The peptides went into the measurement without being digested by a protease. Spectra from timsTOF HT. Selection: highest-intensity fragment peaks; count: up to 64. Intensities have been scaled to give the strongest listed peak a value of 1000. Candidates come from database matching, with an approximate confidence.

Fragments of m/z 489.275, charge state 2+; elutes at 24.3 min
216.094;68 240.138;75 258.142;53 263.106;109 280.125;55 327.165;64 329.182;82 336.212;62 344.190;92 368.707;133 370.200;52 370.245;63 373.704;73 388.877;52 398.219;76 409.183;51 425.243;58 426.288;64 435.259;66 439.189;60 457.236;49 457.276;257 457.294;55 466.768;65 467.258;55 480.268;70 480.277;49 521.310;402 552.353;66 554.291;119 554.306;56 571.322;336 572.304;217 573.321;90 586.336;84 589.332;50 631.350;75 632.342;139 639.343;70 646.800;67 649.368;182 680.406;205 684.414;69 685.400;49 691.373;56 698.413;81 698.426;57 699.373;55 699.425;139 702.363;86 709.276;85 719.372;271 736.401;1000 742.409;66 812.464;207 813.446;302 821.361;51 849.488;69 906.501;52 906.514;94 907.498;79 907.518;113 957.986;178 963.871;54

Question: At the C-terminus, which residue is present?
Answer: F (phenylalanine).

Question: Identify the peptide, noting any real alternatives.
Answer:
1. AGLSQKLNF, 99%

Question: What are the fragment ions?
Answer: 263.106 y(2)-NH3+ | 280.125 y(2)+ | 329.182 b(4)+ | 368.707 y(6)++ | 370.245 internal QKL | 398.219 b(8)-NH3++ | 425.243 y(7)++ | 457.236 b(5)+ | 457.276 internal LSQK | 480.268 precursor-H2O++ | 521.310 y(4)+ | 632.342 y(5)-NH3+ | 649.368 y(5)+ | 680.406 b(7)-H2O+ | 698.426 b(7)+ | 719.372 y(6)-NH3+ | 736.401 y(6)+ | 812.464 b(8)+ | 849.488 y(7)+ | 906.501 y(8)+

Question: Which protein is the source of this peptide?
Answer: Mediator of RNA polymerase II transcription subunit 10 (Med10, Q9CXU0), residues 35 to 43.